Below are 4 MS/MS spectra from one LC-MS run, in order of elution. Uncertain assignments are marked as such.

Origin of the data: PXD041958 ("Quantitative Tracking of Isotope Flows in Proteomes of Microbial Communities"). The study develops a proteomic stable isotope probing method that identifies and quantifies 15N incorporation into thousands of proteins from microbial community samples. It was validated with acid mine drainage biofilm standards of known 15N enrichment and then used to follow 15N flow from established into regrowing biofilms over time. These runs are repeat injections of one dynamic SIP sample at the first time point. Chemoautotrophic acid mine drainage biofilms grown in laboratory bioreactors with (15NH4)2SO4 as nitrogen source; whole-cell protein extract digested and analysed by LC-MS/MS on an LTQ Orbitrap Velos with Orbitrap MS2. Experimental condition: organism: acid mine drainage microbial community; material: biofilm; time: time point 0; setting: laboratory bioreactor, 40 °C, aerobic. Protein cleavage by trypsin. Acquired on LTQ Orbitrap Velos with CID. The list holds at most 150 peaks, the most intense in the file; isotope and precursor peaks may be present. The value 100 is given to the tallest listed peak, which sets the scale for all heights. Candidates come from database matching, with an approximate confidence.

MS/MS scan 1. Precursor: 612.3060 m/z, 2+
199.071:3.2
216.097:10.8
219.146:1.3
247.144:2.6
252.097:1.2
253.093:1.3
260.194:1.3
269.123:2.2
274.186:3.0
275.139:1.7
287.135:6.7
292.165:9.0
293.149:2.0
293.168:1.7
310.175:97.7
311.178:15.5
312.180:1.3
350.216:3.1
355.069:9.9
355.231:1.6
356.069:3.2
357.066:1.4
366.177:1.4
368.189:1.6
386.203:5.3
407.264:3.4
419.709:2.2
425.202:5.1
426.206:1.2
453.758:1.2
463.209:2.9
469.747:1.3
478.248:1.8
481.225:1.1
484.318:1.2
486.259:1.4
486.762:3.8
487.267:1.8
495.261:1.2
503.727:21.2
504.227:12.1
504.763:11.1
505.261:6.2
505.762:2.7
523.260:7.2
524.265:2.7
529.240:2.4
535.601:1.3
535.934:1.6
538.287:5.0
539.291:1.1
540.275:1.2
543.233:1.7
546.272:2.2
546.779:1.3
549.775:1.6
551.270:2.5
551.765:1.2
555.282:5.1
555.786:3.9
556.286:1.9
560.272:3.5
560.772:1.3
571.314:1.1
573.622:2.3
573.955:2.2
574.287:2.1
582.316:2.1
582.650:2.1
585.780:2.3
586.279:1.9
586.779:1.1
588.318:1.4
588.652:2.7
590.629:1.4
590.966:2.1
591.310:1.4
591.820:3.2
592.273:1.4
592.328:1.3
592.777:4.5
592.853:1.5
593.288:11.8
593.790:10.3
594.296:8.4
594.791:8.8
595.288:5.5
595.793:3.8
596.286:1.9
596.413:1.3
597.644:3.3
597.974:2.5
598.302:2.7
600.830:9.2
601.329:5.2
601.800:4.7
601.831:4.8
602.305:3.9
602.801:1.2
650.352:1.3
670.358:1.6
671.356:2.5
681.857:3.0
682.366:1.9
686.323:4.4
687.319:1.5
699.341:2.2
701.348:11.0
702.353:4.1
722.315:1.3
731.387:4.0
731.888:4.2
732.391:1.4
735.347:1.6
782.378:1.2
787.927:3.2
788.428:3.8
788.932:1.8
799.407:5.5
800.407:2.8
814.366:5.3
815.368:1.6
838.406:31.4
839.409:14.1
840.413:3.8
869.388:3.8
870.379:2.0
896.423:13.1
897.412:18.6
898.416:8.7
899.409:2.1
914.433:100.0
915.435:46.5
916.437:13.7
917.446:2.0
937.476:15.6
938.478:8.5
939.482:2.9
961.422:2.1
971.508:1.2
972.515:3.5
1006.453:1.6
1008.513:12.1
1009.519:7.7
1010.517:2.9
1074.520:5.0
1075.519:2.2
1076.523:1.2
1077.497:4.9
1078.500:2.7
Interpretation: NTAVHYLDYK
How sure: 99%
Cleavages seen: 9 of 9
Fragment assignments: 310.175 -> y2; 425.202 -> y3; 538.287 -> y4; 701.348 -> y5; 838.406 -> y6; 419.709 -> y6++; 937.476 -> y7; 1008.513 -> y8; 504.763 -> y8++; 555.282 -> y9++; 216.097 -> b2; 287.135 -> b3; 386.203 -> b4; 523.260 -> b5; 686.323 -> b6; 799.407 -> b7; 914.433 -> b8; 1077.497 -> b9; 292.165 -> y2-H2O; 293.149 -> y2-NH3; 546.272 -> y9-H2O++; 199.071 -> b2-NH3; 269.123 -> b3-H2O; 368.189 -> b4-H2O; 782.378 -> b7-NH3; 896.423 -> b8-H2O; 897.412 -> b8-NH3; 529.240 -> HYLD internal; 293.168 -> y2-H2O isotope; 311.178 -> y2 isotope; 312.180 -> y2 2nd isotope; 426.206 -> y3 isotope; 505.261 -> y8++ isotope; 505.762 -> y8++ 2nd isotope; 524.265 -> b5 isotope; 539.291 -> y4 isotope; 546.779 -> y9-H2O++ isotope; 555.786 -> y9++ isotope; 556.286 -> y9++ 2nd isotope; 702.353 -> y5 isotope; 800.407 -> b7 isotope; 839.409 -> y6 isotope; 840.413 -> y6 2nd isotope; 898.416 -> b8-NH3 isotope; 915.435 -> b8 isotope; 916.437 -> b8 2nd isotope; 917.446 -> b8 3rd isotope; 938.478 -> y7 isotope; 939.482 -> y7 2nd isotope; 1009.519 -> y8 isotope; 1010.517 -> y8 2nd isotope; 1078.500 -> b9 isotope

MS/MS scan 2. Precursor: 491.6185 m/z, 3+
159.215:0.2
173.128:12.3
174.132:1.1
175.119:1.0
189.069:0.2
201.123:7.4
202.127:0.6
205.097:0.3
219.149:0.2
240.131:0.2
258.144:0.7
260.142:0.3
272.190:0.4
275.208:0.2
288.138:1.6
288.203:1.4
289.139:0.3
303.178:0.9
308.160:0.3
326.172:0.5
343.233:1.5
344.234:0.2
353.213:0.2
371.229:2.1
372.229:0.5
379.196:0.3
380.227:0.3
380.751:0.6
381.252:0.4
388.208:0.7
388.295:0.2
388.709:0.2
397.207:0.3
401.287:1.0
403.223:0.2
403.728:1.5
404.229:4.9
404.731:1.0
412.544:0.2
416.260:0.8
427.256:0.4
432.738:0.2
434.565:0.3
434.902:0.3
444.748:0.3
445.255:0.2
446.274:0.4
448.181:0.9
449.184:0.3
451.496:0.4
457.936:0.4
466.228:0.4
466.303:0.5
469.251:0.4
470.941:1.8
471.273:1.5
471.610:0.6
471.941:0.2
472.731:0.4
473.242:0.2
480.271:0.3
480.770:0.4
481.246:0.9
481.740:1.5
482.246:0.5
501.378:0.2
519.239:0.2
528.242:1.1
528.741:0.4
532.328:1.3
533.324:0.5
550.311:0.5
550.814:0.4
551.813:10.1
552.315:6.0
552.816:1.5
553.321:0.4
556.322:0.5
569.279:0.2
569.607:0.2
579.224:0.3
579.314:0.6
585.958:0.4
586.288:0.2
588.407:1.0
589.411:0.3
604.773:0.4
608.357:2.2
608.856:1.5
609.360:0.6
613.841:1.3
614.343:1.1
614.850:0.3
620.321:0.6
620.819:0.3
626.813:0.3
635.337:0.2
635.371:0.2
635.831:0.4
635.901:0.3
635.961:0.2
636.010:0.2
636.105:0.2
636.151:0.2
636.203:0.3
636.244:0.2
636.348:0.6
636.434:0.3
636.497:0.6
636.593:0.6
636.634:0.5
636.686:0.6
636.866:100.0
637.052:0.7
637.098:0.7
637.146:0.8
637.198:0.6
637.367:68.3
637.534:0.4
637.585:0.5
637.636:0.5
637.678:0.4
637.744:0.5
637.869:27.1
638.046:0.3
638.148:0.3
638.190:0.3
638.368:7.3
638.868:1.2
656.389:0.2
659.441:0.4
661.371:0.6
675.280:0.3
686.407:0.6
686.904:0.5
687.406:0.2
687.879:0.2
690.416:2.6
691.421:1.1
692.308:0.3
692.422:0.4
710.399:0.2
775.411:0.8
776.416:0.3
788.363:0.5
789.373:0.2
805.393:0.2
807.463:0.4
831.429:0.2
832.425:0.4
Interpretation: TVGIITETDLVRR
How sure: 65%
Not ruled out: TVGIITETDIVRR [25%]
The sequence fits with Ile and with Leu.
Fragment assignments for the first candidate: 175.119 -> y1; 272.190 -> y4++; 380.227 -> y6++; 444.748 -> y7++; 551.813 -> y9++; 608.357 -> y10++; 636.866 -> y11++; 686.407 -> y12++; 457.936 -> y12+++; 201.123 -> b2; 258.144 -> b3; 371.229 -> b4; 240.131 -> b3-H2O; 466.303 -> b5-H2O; 173.128 -> a2; 343.233 -> a4; 174.132 -> a2 isotope; 202.127 -> b2 isotope; 344.234 -> a4 isotope; 372.229 -> b4 isotope; 552.315 -> y9++ isotope; 552.816 -> y9++ 2nd isotope; 553.321 -> y9++ 3rd isotope; 608.856 -> y10++ isotope; 609.360 -> y10++ 2nd isotope; 686.904 -> y12++ isotope; 687.406 -> y12++ 2nd isotope

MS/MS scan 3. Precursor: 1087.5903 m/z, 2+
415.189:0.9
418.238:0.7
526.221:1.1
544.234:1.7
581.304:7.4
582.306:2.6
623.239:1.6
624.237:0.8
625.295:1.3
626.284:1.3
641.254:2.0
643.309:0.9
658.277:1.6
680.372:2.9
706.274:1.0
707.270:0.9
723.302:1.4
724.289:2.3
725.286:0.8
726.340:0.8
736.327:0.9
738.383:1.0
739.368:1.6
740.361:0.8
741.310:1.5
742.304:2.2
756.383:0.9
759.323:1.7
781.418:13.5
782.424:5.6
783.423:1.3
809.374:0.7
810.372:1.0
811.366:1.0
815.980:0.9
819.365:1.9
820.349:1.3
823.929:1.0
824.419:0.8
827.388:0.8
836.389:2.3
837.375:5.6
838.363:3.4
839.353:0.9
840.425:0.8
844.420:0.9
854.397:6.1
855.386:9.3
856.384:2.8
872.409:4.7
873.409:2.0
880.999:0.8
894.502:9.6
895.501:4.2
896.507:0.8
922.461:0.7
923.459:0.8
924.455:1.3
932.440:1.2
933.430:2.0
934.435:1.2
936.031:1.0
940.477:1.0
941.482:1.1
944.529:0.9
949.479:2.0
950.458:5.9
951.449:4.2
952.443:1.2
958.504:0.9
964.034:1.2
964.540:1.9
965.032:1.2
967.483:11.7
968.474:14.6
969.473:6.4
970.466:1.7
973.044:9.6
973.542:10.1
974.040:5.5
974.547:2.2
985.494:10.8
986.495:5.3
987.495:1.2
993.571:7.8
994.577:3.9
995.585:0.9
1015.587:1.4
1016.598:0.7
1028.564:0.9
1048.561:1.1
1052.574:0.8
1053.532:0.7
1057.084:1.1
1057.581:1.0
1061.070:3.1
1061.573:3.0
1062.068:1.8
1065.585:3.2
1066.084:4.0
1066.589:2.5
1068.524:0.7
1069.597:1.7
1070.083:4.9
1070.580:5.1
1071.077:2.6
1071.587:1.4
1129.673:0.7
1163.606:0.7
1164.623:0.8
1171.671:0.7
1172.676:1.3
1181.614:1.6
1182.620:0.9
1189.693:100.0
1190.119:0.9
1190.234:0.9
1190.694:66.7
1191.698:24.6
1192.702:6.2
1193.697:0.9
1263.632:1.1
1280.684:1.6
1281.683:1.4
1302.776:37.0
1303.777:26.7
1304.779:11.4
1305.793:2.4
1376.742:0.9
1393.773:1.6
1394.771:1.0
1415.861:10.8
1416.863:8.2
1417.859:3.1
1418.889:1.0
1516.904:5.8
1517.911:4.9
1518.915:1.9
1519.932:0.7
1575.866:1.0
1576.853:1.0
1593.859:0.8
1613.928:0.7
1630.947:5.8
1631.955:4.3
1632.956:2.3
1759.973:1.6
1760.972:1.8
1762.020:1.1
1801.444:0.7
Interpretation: TQGQENTIIPVVITVYKDR
How sure: 99%
Cleavages seen: 14 of 18
Fragment assignments: 418.238 -> y3; 581.304 -> y4; 680.372 -> y5; 781.418 -> y6; 894.502 -> y7; 993.571 -> y8; 1189.693 -> y10; 1302.776 -> y11; 1415.861 -> y12; 1516.904 -> y13; 1630.947 -> y14; 815.980 -> y14++; 944.529 -> y16++; 973.044 -> y17++; 415.189 -> b4; 544.234 -> b5; 658.277 -> b6; 759.323 -> b7; 872.409 -> b8; 985.494 -> b9; 1181.614 -> b11; 1280.684 -> b12; 1393.773 -> b13; 1171.671 -> y10-H2O; 1172.676 -> y10-NH3; 1613.928 -> y14-NH3; 964.034 -> y17-H2O++; 1028.564 -> y18-NH3++; 526.221 -> b5-H2O; 641.254 -> b6-NH3; 741.310 -> b7-H2O; 742.304 -> b7-NH3; 854.397 -> b8-H2O; 855.386 -> b8-NH3; 967.483 -> b9-H2O; 968.474 -> b9-NH3; 1163.606 -> b11-H2O; 1376.742 -> b13-NH3; 1575.866 -> b15-H2O; 844.420 -> a8; 582.306 -> y4 isotope; 782.424 -> y6 isotope; 783.423 -> y6 2nd isotope; 856.384 -> b8-NH3 isotope; 873.409 -> b8 isotope; 895.501 -> y7 isotope; 896.507 -> y7 2nd isotope; 964.540 -> y17-H2O++ isotope; 969.473 -> b9-NH3 isotope; 973.542 -> y17++ isotope; 974.040 -> y17++ 2nd isotope; 974.547 -> y17++ 3rd isotope; 986.495 -> b9 isotope; 987.495 -> b9 2nd isotope; 994.577 -> y8 isotope; 995.585 -> y8 2nd isotope; 1182.620 -> b11 isotope; 1190.694 -> y10 isotope; 1191.698 -> y10 2nd isotope; 1192.702 -> y10 3rd isotope; 1281.683 -> b12 isotope; 1303.777 -> y11 isotope; 1304.779 -> y11 2nd isotope; 1305.793 -> y11 3rd isotope; 1394.771 -> b13 isotope; 1416.863 -> y12 isotope; 1417.859 -> y12 2nd isotope; 1517.911 -> y13 isotope; 1518.915 -> y13 2nd isotope; 1631.955 -> y14 isotope; 1632.956 -> y14 2nd isotope

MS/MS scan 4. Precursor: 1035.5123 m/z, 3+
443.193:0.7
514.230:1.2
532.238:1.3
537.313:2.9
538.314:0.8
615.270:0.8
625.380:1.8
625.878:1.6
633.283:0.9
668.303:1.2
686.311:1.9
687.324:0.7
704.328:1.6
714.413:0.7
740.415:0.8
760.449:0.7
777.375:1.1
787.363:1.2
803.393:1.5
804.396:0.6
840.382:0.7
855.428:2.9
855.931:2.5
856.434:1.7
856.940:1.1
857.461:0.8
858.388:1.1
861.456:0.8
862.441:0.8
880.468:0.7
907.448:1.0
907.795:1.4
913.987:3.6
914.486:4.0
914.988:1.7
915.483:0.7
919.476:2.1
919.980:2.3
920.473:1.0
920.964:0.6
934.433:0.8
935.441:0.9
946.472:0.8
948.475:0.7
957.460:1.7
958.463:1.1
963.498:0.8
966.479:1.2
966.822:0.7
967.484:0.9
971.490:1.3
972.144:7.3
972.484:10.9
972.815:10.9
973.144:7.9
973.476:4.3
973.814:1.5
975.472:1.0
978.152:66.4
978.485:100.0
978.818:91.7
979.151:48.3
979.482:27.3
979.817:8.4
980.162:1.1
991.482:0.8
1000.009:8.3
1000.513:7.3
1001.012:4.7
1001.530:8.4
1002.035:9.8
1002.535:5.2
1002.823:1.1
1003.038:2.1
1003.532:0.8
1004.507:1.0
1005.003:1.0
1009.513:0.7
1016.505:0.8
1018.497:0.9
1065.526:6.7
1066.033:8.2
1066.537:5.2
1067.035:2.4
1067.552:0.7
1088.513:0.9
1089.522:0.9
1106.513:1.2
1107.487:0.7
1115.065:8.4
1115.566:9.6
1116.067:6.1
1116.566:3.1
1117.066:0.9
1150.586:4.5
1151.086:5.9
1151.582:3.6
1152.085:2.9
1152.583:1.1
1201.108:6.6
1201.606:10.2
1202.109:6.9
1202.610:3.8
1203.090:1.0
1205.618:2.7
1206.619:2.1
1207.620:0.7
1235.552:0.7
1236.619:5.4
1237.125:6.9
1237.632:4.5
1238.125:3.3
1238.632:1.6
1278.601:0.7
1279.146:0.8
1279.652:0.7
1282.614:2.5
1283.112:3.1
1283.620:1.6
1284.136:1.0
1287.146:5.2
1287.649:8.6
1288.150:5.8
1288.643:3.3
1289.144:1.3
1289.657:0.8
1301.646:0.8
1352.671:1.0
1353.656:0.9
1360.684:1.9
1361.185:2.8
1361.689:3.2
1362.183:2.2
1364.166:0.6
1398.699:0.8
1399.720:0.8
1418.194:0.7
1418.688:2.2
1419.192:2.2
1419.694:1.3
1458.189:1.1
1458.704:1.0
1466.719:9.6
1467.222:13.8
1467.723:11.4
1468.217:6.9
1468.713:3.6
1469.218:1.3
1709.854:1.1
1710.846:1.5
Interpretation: TAPDFTATAVMGDNSFNDKFTLSEVLKGK
How sure: 99%
Cleavages seen: 14 of 28
Fragment assignments: 760.449 -> y7; 625.380 -> y11++; 913.987 -> y16++; 971.490 -> y17++; 1000.009 -> y18++; 1065.526 -> y19++; 1115.065 -> y20++; 1150.586 -> y21++; 1201.108 -> y22++; 1236.619 -> y23++; 1287.146 -> y24++; 1360.684 -> y25++; 1418.194 -> y26++; 1466.719 -> y27++; 978.152 -> y27+++; 532.238 -> b5; 633.283 -> b6; 704.328 -> b7; 975.472 -> b10; 1106.513 -> b11; 991.482 -> y18-NH3++; 514.230 -> b5-H2O; 615.270 -> b6-H2O; 686.311 -> b7-H2O; 787.363 -> b8-H2O; 858.388 -> b9-H2O; 957.460 -> b10-H2O; 1088.513 -> b11-H2O; 1107.487 -> b21-H2O++; 625.878 -> y11++ isotope; 914.486 -> y16++ isotope; 914.988 -> y16++ 2nd isotope; 915.483 -> y16++ 3rd isotope; 958.463 -> b10-H2O isotope; 978.485 -> y27+++ isotope; 978.818 -> y27+++ 2nd isotope; 979.151 -> y27+++ 3rd isotope; 1000.513 -> y18++ isotope; 1001.012 -> y18++ 2nd isotope; 1066.033 -> y19++ isotope; 1066.537 -> y19++ 2nd isotope; 1067.035 -> y19++ 3rd isotope; 1089.522 -> b11-H2O isotope; 1115.566 -> y20++ isotope; 1116.067 -> y20++ 2nd isotope; 1116.566 -> y20++ 3rd isotope; 1151.086 -> y21++ isotope; 1151.582 -> y21++ 2nd isotope; 1152.085 -> y21++ 3rd isotope; 1201.606 -> y22++ isotope; 1202.109 -> y22++ 2nd isotope; 1202.610 -> y22++ 3rd isotope; 1237.125 -> y23++ isotope; 1237.632 -> y23++ 2nd isotope; 1238.125 -> y23++ 3rd isotope; 1287.649 -> y24++ isotope; 1288.150 -> y24++ 2nd isotope; 1288.643 -> y24++ 3rd isotope; 1361.185 -> y25++ isotope; 1361.689 -> y25++ 2nd isotope; 1362.183 -> y25++ 3rd isotope; 1418.688 -> y26++ isotope; 1419.192 -> y26++ 2nd isotope; 1419.694 -> y26++ 3rd isotope; 1467.222 -> y27++ isotope; 1467.723 -> y27++ 2nd isotope; 1468.217 -> y27++ 3rd isotope